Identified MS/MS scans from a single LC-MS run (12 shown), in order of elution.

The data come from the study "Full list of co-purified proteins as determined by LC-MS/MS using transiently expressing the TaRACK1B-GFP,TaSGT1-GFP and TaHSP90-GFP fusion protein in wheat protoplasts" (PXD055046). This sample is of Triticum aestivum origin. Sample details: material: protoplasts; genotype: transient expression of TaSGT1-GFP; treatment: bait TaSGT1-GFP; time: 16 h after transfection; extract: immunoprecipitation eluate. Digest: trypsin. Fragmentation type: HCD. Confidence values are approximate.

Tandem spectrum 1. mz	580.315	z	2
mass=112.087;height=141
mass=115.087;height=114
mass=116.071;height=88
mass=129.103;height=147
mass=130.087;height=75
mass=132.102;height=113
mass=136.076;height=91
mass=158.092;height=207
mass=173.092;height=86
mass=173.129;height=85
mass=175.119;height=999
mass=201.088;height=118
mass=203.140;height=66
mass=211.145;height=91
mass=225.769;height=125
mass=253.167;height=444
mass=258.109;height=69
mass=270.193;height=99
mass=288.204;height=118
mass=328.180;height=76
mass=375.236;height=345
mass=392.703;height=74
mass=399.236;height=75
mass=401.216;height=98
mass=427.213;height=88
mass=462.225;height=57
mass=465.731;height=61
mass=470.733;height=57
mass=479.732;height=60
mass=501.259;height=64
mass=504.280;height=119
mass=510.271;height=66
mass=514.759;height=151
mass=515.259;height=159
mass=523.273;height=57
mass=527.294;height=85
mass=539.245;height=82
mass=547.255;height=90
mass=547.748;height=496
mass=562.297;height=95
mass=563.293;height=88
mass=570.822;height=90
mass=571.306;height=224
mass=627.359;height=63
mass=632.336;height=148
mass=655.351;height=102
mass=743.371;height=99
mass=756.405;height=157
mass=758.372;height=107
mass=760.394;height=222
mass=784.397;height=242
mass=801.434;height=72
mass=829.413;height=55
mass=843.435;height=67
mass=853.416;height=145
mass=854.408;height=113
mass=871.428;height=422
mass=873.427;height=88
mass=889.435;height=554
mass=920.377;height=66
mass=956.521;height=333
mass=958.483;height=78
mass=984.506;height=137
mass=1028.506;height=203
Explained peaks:
mz,ion
112.087,imm R-NH3
158.092,y1-NH3
175.119,y1
253.167,b2-NH3
258.109,internal EQ
270.193,b2
288.204,y2
328.180,b5++
375.236,y3
392.703,b6++
399.236,b3
427.213,b7-H2O++
504.280,y4
510.271,b4-NH3
514.759,y8-NH3++
515.259,y8-NH3++ 13C
523.273,y8++
527.294,b4
571.306,p-NH3++
627.359,a5
632.336,y5
655.351,b5
743.371,y6-NH3
756.405,a6
760.394,y6
784.397,b6
843.435,a7
853.416,b7-H2O
854.408,b7-NH3
871.428,b7
889.435,y7
956.521,a8
984.506,b8
1028.506,y8-NH3
Likeliest peptide: LREQQESIR with an M+1 precursor
Estimated probability: 99%
Also possible: nothing close
Calculated monoisotopic mass: 1157.6153 Da
Neutral mass: 1158.615 Da (M+1 peak)

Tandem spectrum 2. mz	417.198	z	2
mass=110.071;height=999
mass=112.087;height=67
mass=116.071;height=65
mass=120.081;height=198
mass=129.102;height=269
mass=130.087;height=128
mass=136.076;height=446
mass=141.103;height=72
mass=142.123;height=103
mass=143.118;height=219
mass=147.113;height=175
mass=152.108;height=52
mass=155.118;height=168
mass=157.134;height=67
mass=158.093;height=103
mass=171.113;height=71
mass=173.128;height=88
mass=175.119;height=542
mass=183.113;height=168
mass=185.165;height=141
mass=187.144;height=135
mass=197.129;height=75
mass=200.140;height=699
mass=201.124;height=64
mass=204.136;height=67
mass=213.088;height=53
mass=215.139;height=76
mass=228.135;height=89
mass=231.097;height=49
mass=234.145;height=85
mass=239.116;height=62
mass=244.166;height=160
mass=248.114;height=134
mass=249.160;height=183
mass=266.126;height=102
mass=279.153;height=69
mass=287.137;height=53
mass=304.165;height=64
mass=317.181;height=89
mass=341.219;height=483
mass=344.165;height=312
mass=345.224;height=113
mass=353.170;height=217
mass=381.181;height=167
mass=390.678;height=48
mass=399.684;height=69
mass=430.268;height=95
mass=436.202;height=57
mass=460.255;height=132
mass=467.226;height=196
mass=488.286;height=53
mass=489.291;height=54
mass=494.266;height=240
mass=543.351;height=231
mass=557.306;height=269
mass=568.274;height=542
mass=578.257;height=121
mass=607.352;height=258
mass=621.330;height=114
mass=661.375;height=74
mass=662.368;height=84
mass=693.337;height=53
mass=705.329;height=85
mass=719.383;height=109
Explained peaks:
mz,ion
110.071,imm H
112.087,imm R-NH3
136.076,imm Y
158.093,y1-NH3
175.119,y1
248.114,b3-H2O
266.126,b3
287.137,y2-NH3
304.165,y2
344.165,y5-H2O++
353.170,y5++
467.226,y3
568.274,y4
705.329,y5
Likeliest peptide: GAHTYER
Estimated probability: 98%
Also possible: nothing close
Calculated monoisotopic mass: 832.3828 Da
Neutral mass: 832.381 Da

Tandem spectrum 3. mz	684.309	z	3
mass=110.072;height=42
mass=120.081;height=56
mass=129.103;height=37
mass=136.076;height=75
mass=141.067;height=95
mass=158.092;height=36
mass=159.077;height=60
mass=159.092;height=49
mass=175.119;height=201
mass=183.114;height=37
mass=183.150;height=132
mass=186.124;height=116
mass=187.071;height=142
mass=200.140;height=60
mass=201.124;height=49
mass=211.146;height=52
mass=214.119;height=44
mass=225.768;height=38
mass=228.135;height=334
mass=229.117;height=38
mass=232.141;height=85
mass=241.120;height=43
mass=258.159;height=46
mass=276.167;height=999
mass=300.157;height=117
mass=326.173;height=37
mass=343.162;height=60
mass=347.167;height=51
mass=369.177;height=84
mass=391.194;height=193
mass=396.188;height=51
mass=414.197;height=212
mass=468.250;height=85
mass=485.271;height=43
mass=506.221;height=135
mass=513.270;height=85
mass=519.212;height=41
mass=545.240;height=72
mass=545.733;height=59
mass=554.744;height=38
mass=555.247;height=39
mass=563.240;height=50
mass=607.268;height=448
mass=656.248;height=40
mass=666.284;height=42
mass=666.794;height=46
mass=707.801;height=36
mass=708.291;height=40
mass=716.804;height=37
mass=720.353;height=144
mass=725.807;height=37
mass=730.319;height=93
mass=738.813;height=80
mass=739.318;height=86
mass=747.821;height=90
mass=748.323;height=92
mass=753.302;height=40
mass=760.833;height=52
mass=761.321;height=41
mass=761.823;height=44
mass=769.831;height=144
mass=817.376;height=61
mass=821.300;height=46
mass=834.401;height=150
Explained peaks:
mz,ion
158.092,y1-NH3
159.077,a2
175.119,y1
183.150,internal PL-CO
186.124,internal NV-CO
187.071,b2
200.140,internal LN-CO
201.124,internal DL-CO
211.146,internal PL
214.119,internal NV
228.135,internal LN
229.117,internal DL
258.159,y2-H2O
276.167,y2
300.157,b3
326.173,internal PLD
343.162,internal DLN
391.194,y3
396.188,b4-H2O
414.197,b4
485.271,a5
506.221,y4
513.270,b5
607.268,y5
720.353,y6
760.833,y13-H2O++
761.321,y13-NH3++
761.823,y13-NH3++ 13C
817.376,y7-NH3
834.401,y7
Likeliest peptide: ADLNVPLDDNQNITDDTR with a sodium ion in place of a proton (+21.982 Da); the site is not settled
Estimated probability: 90%
Also possible: nothing close
Neutral mass: 2049.905 Da

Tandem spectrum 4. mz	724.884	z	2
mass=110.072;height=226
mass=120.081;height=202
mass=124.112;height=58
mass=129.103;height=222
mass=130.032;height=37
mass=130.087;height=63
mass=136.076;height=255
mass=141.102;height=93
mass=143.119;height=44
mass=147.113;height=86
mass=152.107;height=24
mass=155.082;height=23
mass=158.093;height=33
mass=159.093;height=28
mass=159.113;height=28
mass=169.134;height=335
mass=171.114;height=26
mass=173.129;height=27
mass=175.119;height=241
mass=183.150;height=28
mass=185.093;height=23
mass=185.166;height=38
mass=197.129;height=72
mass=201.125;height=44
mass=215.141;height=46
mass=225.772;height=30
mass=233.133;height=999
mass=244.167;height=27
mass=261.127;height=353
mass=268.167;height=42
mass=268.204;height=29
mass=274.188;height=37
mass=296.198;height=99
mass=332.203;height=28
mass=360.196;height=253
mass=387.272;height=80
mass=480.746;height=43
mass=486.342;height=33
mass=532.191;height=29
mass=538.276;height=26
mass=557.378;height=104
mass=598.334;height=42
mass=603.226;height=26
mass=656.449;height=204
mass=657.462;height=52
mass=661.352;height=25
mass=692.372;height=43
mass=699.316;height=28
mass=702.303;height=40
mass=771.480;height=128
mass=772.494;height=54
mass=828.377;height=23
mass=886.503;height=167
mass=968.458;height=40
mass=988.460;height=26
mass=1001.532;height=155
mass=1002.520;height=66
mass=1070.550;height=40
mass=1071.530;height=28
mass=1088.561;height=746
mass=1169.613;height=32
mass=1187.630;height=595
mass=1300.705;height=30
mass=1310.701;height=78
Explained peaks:
mz,ion
143.119,internal VA-CO
158.093,y1-NH3
171.114,internal VA
175.119,y1
197.129,b2-CH4SO
233.133,a2
261.127,b2
274.188,y2
296.198,b3-CH4SO
332.203,a3
360.196,b3
387.272,y3
486.342,y4
557.378,y5
656.449,y6
771.480,y7
886.503,y8
1001.532,y9
1070.550,y10-H2O
1071.530,y10-NH3
1088.561,y10
1169.613,y11-H2O
1187.630,y11
1300.705,y12
Likeliest peptide: M[Oxidation]IVSDDDVAVLVR with an M+1 precursor
Estimated probability: 90%
Also possible: nothing close
Calculated monoisotopic mass: 1446.7388 Da
Neutral mass: 1447.753 Da (M+1 peak)

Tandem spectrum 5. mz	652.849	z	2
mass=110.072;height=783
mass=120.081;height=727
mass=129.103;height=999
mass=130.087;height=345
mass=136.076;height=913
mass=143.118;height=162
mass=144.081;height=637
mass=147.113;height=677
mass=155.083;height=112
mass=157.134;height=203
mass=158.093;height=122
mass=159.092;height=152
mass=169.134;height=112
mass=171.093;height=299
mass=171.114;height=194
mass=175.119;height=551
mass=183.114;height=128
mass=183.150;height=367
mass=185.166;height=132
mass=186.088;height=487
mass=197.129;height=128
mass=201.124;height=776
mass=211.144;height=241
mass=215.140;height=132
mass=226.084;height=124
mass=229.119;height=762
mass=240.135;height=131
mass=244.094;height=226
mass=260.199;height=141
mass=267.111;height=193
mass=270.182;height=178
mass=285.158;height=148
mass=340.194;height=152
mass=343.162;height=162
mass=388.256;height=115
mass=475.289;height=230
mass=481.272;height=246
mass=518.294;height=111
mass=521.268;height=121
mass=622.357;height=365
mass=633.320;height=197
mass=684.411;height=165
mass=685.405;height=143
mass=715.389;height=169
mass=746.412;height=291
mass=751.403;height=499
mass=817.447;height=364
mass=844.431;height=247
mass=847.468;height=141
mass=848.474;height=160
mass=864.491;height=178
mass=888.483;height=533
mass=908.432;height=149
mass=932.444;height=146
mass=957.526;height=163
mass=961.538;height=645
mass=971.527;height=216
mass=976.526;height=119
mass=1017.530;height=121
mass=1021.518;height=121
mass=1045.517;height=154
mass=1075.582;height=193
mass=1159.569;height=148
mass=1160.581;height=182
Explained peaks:
mz,ion
120.081,imm F
129.103,y1-H2O
130.087,y1-NH3
147.113,y1
201.124,a2
229.119,b2
260.199,y2
343.162,b3
388.256,y4
475.289,y5
481.272,y9++
622.357,y6
751.403,y7
864.491,y8
961.538,y9
1075.582,y10
Likeliest peptide: VENPLEFSGALK with an M+1 precursor
Estimated probability: 99%
Also possible: nothing close
Calculated monoisotopic mass: 1302.6820 Da
Neutral mass: 1303.683 Da (M+1 peak)

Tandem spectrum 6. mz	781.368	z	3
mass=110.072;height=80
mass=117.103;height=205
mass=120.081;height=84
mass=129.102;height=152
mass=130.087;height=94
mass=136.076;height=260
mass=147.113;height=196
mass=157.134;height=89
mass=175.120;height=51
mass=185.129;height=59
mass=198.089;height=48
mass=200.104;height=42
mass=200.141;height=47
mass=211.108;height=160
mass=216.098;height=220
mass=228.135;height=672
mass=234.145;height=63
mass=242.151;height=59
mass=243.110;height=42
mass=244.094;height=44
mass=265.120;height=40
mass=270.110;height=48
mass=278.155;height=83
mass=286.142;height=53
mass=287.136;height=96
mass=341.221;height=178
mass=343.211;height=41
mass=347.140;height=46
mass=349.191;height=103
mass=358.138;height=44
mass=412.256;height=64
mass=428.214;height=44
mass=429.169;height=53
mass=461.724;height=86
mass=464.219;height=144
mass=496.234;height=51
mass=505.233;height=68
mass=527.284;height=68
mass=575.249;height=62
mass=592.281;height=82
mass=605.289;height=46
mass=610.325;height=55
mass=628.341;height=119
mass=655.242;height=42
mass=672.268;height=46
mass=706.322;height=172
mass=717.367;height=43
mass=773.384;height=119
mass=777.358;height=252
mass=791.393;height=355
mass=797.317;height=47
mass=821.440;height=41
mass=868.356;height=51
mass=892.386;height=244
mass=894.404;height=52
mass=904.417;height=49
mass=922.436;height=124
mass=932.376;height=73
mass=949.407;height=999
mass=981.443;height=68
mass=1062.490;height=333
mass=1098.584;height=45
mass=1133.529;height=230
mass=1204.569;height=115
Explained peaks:
mz,ion
129.102,y1-H2O
130.087,y1-NH3
136.076,imm Y
147.113,y1
157.134,internal LA-CO
185.129,internal LA
198.089,internal SQ-H2O
200.104,internal QA
200.141,a2
211.108,b2-NH3
216.098,internal SQ
228.135,b2
242.151,internal QL
243.110,internal NQ
244.094,internal QD
265.120,internal TY
278.155,y2
286.142,internal LGD
287.136,internal SQA
341.221,b3
347.140,internal MSQ
349.191,y3
358.138,internal NQD
412.256,b4
428.214,internal QLAD
464.219,y4
527.284,b5
575.249,y5-NH3
592.281,y5
610.325,b6-H2O
706.322,y6
773.384,b7-H2O
777.358,y7
791.393,b7
892.386,y8
922.436,b8
932.376,y9-NH3
949.407,y9
1062.490,y10
1133.529,y11
1204.569,y12
Likeliest peptide: VQLADTYMSQAALGDANQDAMK with an M+1 precursor
Estimated probability: 99%
Also possible: nothing close
Calculated monoisotopic mass: 2340.0726 Da
Neutral mass: 2341.082 Da (M+1 peak)

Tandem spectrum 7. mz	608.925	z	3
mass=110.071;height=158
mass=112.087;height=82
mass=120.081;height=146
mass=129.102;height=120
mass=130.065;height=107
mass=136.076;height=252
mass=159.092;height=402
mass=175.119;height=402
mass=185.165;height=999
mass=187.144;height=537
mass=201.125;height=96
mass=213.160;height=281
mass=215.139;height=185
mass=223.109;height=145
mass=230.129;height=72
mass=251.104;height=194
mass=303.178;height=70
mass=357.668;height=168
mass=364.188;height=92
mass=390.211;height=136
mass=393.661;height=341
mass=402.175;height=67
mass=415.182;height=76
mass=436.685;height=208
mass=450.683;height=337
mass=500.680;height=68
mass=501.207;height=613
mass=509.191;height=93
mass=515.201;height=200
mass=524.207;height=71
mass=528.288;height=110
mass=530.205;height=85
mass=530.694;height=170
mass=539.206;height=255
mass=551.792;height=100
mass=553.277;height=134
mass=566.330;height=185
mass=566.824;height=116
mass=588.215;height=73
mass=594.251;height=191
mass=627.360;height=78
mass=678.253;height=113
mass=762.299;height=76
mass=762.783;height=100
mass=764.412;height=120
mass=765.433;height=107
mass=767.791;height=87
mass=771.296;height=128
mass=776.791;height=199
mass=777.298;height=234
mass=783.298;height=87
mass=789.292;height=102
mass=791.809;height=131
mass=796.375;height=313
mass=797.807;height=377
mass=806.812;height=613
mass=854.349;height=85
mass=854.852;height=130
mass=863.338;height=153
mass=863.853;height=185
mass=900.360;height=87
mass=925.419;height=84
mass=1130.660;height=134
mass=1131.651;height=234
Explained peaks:
mz,ion
112.087,imm R-NH3
136.076,imm Y
159.092,imm W
175.119,y1
185.165,a2
213.160,b2
223.109,internal YS-CO
251.104,internal YS
303.178,y2
390.211,y3
553.277,y4
678.253,y10++
762.783,y11-NH3++
771.296,y11++
796.375,y6
797.807,y12-H2O++
806.812,y12++
854.349,y13-H2O++
854.852,y13-H2O++ 13C
900.360,b7
925.419,y7
Likeliest peptide: VIAWYDNEWGYSQR, carrying a calcium ion in place of two protons (+37.947 Da) at an undetermined site
Estimated probability: 90%
Also possible: nothing close
Neutral mass: 1823.753 Da

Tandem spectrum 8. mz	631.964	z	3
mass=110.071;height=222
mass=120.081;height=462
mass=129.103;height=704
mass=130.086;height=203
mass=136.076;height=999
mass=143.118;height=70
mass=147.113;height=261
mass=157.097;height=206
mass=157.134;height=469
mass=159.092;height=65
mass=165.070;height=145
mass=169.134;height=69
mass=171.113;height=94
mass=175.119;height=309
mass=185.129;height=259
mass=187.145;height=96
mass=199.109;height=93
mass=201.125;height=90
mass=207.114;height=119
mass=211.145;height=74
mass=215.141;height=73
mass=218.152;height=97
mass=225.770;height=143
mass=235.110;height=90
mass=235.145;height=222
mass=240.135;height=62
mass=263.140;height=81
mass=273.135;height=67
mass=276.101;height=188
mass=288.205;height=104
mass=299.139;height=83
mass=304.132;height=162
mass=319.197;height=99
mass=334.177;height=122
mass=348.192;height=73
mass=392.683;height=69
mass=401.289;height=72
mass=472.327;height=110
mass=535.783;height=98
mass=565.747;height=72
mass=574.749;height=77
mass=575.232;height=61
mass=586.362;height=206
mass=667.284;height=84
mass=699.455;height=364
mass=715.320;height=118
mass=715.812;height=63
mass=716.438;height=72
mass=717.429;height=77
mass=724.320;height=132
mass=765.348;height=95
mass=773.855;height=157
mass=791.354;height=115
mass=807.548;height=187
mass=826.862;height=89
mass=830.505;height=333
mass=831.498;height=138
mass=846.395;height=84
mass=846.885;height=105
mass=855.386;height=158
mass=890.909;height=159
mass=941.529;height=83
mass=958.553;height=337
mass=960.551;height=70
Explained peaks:
mz,ion
129.103,y1-H2O
130.086,y1-NH3
136.076,imm Y
147.113,y1
157.134,a2
185.129,b2
201.125,y2-NH3
218.152,y2
319.197,y3
334.177,internal AYV
348.192,b3
565.747,y9-H2O++
574.749,y9++
715.320,y12-H2O++
715.812,y12-NH3++
724.320,y12++
765.348,y13-NH3++
773.855,y13++
846.885,y14-NH3++
855.386,y14++
890.909,y15++
Likeliest peptide: LAYVALDYEQELETAK with a calcium ion in place of two protons (+37.947 Da) (unlocalised)
Estimated probability: 90%
Also possible: nothing close
Neutral mass: 1892.870 Da

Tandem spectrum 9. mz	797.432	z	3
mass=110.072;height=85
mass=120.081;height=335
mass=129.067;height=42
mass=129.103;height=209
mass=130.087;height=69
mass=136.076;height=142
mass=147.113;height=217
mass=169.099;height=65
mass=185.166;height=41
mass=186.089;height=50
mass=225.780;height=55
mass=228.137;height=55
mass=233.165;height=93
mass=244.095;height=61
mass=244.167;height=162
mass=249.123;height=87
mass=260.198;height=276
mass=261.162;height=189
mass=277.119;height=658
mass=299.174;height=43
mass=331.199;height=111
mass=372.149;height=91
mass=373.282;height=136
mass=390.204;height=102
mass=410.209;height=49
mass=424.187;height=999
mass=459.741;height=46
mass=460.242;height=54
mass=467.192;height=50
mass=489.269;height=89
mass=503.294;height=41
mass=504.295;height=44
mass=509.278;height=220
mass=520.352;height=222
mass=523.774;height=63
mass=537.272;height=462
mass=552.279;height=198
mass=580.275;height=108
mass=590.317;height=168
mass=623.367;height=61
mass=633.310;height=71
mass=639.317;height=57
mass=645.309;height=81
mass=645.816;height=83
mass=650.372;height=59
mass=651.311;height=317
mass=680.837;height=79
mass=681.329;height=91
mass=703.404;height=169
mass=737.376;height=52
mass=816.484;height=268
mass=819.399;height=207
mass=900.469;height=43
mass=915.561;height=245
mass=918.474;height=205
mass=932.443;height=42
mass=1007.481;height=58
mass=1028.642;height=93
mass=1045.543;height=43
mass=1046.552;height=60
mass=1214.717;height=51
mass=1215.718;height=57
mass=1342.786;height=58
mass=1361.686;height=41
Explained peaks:
mz,ion
110.072,imm H
129.103,y1-H2O
130.087,y1-NH3
147.113,y1
244.095,internal GAD
244.167,y2
299.174,internal AVQ
331.199,y3
410.209,b8++
459.741,b9++
460.242,b9++ 13C
467.192,b4
489.269,y5
523.774,b10++
552.279,b11++
580.275,b5
590.317,y6
633.310,b6-H2O
645.309,b13++
645.816,b13++ 13C
651.311,b6
680.837,b14++
703.404,y7
737.376,b15++
816.484,y8
819.399,b8
900.469,b9-H2O
915.561,y9
918.474,b9
1028.642,y10
1214.717,y12
1215.718,y12 13C
1342.786,y14
Likeliest peptide: EAEHLAPAVQGADALVILTSASPK with an M+2 precursor
Estimated probability: 99%
Also possible: nothing close
Calculated monoisotopic mass: 2387.2696 Da
Neutral mass: 2389.274 Da (M+2 peak)

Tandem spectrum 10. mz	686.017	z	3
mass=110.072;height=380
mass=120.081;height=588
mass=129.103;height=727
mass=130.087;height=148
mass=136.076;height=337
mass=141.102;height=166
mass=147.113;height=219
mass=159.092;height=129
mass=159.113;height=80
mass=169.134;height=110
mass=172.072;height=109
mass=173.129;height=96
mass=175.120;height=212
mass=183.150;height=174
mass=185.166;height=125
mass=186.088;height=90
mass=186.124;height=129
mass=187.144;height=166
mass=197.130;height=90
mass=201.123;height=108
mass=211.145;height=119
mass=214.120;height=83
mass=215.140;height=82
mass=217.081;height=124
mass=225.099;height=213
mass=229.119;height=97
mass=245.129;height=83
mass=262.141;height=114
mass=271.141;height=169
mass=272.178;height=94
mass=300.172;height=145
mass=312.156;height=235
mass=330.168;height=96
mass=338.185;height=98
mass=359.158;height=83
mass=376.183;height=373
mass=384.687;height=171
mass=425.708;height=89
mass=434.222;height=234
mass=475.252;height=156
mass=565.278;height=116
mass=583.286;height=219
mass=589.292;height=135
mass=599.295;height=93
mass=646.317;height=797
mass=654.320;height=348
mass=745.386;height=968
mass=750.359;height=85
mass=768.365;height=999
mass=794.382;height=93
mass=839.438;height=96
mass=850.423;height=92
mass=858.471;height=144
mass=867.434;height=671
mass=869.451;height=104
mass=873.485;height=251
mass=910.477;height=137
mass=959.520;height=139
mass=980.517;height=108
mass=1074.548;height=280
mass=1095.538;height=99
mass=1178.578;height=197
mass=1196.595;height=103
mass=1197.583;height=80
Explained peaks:
mz,ion
110.072,imm H
129.103,y1-H2O
130.087,y1-NH3
147.113,y1
172.072,internal GN
173.129,internal SL-CO
186.088,internal AN
186.124,internal NV-CO
187.144,internal TI-CO
197.130,internal TI-H2O
201.123,internal SL
214.120,internal NV
215.140,internal TI
217.081,internal DT
225.099,b2
229.119,internal LD
262.141,y2
271.141,internal VGN
312.156,internal LDT-H2O
330.168,internal LDT
359.158,y3-NH3
376.183,y3
384.687,b8++
425.708,b9-NH3++
434.222,b9++
475.252,y4
565.278,b6-H2O
583.286,b6
589.292,y5
646.317,y6
654.320,b7
745.386,y7
750.359,b8-H2O
768.365,b8
839.438,a9
858.471,y8
867.434,b9
959.520,y9
980.517,b10
1074.548,y10
1095.538,b11
1178.578,b12-H2O
1196.595,b12
Likeliest peptide: SHGTSLANVLDTIVGNVNDK with an M+2 precursor
Estimated probability: 90%
Also possible: nothing close
Calculated monoisotopic mass: 2053.0440 Da
Neutral mass: 2055.029 Da (M+2 peak)

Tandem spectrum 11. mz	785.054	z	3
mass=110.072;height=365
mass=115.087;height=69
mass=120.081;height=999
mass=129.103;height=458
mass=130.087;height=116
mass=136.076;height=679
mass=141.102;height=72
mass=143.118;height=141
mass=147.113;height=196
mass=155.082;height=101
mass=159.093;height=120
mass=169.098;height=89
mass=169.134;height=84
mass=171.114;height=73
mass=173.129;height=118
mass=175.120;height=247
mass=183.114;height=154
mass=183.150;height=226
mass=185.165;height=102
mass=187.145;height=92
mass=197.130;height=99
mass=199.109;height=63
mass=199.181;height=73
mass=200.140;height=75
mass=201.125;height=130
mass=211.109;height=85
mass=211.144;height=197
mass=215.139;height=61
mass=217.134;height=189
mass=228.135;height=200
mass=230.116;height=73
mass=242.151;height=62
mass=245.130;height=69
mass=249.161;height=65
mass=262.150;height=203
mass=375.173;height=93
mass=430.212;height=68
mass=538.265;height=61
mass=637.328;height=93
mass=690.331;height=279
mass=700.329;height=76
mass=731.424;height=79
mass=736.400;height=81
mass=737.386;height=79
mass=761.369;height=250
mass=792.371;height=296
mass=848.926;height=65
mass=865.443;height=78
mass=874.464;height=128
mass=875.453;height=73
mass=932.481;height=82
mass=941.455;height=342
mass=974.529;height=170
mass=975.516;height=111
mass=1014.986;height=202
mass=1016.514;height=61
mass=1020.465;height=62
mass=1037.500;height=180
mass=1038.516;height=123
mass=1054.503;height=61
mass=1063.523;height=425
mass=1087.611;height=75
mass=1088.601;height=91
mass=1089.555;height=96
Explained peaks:
mz,ion
120.081,imm F
175.120,y1
200.140,a2
211.109,b2-NH3
228.135,b2
262.150,y2
430.212,internal PFGQ
538.265,y4
637.328,y5
736.400,y6
792.371,y14++
848.926,y15++
865.443,y7
941.455,y17++
1014.986,y18++
1020.465,y9-NH3
1037.500,y9
1054.503,y19-H2O++
1063.523,y19++
Likeliest peptide: LNPFGQIPALQDGDEVVFESR, carrying a sodium ion in place of a proton (+21.982 Da) at an undetermined site
Estimated probability: 90%
Also possible: nothing close
Neutral mass: 2352.140 Da

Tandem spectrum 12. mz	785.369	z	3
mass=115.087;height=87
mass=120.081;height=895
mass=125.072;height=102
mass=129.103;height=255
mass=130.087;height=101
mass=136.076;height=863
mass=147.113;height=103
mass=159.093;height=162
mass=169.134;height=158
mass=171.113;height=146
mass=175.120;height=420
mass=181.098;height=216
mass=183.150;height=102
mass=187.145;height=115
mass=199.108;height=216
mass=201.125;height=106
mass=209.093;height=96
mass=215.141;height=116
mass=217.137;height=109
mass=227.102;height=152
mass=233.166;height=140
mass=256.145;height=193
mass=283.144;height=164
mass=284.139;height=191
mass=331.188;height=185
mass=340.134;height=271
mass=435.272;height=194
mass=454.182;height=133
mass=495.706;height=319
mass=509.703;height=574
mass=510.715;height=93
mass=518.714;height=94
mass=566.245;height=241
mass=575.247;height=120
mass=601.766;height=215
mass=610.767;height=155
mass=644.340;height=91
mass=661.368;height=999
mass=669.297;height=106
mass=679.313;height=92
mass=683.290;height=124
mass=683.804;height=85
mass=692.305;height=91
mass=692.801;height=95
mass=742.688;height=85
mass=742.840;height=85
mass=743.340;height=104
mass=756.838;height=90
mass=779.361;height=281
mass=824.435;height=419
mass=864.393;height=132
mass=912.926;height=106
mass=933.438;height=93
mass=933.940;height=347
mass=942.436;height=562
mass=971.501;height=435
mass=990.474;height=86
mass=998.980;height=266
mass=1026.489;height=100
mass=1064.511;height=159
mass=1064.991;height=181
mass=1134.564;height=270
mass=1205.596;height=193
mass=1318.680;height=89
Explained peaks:
mz,ion
120.081,imm F
136.076,imm Y
171.113,internal IG
175.120,y1
199.108,a2
209.093,b2-H2O
227.102,b2
331.188,y5++
340.134,b3-H2O
435.272,y3
644.340,y5-NH3
661.368,y5
743.340,y11++
779.361,p-H2O+++
824.435,y6
864.393,y13++
933.438,y15-H2O++
933.940,y15-NH3++
942.436,y15++
971.501,y7
990.474,y16-NH3++
998.980,y16++
1064.511,y17++
1134.564,y8
1205.596,y9
1318.680,y10
Likeliest peptide: EPMIGVNQELAYFYPELFR with a potassium ion in place of a proton (+37.956 Da) (unlocalised)
Estimated probability: 90%
Also possible: nothing close
Neutral mass: 2353.085 Da